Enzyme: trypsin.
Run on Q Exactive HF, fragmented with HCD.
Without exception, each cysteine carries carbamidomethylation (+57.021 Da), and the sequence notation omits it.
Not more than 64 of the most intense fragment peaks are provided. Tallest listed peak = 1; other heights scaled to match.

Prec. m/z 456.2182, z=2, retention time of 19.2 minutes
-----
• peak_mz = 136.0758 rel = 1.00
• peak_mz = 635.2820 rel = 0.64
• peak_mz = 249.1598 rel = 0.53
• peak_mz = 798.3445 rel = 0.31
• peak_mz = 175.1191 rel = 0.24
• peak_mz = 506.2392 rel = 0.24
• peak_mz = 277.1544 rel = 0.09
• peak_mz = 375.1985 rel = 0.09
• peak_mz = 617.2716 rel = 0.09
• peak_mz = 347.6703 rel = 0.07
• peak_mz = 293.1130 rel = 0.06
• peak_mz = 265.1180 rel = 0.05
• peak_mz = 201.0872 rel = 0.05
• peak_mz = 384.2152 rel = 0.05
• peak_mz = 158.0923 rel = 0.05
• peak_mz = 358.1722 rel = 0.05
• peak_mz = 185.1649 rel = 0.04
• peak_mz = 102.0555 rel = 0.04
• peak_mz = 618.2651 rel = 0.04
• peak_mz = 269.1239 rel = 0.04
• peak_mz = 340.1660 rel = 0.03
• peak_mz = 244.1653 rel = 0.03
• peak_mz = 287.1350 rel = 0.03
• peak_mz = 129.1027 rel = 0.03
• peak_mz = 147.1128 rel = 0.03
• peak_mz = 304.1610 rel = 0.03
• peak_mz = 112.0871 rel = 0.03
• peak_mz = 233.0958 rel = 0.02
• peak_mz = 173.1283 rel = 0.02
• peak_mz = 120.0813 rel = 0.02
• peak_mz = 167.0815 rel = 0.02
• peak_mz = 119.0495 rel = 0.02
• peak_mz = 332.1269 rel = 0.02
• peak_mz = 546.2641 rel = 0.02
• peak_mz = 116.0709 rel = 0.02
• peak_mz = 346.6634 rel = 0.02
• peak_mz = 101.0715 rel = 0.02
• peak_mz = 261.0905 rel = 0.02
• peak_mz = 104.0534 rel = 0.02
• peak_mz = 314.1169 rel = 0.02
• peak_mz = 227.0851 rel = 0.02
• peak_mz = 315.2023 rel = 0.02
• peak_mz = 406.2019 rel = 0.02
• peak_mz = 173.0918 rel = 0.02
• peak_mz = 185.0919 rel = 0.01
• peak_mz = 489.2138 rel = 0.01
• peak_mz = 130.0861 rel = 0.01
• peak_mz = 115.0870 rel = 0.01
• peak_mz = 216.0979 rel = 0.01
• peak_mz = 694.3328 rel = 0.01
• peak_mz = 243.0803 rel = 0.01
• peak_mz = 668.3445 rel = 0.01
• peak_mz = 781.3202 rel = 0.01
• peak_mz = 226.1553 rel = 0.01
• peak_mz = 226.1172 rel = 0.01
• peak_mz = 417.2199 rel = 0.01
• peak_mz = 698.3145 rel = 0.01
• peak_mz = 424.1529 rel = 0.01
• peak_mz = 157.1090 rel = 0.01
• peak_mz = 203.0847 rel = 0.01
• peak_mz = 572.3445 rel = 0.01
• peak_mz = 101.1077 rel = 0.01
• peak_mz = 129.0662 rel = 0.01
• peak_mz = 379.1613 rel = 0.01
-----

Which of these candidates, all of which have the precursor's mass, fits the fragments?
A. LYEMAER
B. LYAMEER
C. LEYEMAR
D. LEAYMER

Choice A (LYEMAER).

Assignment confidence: near certain, 99%
Fragment ions:
175.1191: y1 +R
304.1610: y2 +E
375.1985: y3 +A
506.2392: y4 +M
635.2820: y5 +E
798.3445: y6 +Y
277.1544: b2 +LY
406.2019: b3 +E
157.1090: y1-H2O
158.0923: y1-NH3
287.1350: y2-NH3
358.1722: y3-NH3
489.2138: y4-NH3
617.2716: y5-H2O
781.3202: y6-NH3
249.1598: a2
173.0918: internal AE-CO
201.0872: internal AE
203.0847: internal MA
233.0958: internal EM-CO
243.0803: internal EM-H2O
261.0905: internal EM
265.1180: internal YE-CO
293.1130: internal YE
314.1169: internal EMA-H2O
332.1269: internal EMA
424.1529: internal YEM
102.0555: immonium E
104.0534: immonium M
112.0871: immonium R-NH3
136.0758: immonium Y